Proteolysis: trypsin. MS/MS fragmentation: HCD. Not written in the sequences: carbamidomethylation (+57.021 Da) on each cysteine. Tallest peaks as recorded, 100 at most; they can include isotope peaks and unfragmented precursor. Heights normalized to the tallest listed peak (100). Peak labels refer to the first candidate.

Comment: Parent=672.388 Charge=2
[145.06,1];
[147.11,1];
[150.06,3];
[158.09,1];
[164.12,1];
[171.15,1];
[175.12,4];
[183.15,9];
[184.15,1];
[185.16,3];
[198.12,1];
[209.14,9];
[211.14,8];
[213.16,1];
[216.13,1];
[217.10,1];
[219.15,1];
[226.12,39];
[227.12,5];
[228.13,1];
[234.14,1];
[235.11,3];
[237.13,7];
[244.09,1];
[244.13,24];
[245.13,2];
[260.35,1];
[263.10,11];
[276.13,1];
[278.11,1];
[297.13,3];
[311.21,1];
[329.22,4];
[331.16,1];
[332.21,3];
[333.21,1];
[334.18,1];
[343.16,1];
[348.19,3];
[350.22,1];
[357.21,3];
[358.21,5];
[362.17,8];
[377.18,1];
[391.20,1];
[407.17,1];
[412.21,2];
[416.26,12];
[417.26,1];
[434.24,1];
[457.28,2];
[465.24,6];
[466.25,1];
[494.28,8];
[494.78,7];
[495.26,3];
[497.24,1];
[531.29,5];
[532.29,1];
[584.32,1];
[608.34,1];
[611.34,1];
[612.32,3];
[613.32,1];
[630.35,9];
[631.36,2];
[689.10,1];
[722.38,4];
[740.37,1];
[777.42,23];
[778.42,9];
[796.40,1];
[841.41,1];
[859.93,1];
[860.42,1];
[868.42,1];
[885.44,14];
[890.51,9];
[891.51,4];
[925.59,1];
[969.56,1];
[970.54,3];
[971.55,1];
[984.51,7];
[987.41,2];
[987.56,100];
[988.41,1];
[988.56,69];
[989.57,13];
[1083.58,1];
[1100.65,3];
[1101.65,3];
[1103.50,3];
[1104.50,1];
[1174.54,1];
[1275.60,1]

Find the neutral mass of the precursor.
1342.761 Da [(m/z − 1.00728) × 2].

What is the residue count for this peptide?
The peptide has 12 residues.

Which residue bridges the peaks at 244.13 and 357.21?
The two peaks differ by 113.08; this matches leucine or isoleucine (L/I), residue mass 113.08.

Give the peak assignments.
175.12: y1, 416.26: y3, 531.29: y4, 630.35: y5, 777.42: y6, 890.51: y7, 987.56: y8, 494.28: y8 2+, 1100.65: y9, 145.06: b2, 244.13: b3, 357.21: b4, 158.09: y1-NH3, 970.54: y8-NH3, 226.12: b3-H2O, 216.13: a3, 329.22: a4, 183.15: int(IP-CO), 185.16: int(VI-CO), 211.14: int(IP), 213.16: int(VI), 244.09: int(DQ), 343.16: int(VDQ), 358.21: int(PLF), 362.17: int(FVD), 457.28: int(PLFV), 184.15: int(IP-CO) isotope, 227.12: b3-H2O isotope, 245.13: b3 isotope, 417.26: y3 isotope, 494.78: y8 2+ isotope, 532.29: y4 isotope, 631.36: y5 isotope, 778.42: y6 isotope, 891.51: y7 isotope, 971.55: y8-NH3 isotope, 988.56: y8 isotope, 989.57: y8 2nd isotope, 1101.65: y9 isotope

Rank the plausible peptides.
GSVIPLFVDQIR
Confidence in the match: 99%

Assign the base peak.
That's y8 at m/z 987.56, in other words the last 8 residues (PLFVDQIR), charge 1+.

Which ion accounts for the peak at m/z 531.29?
At m/z 531.29: y4, corresponding to the last 4 residues (DQIR), charge 1+.

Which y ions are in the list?
y1, y3, y4, y5, y6, y7, y8 and y9.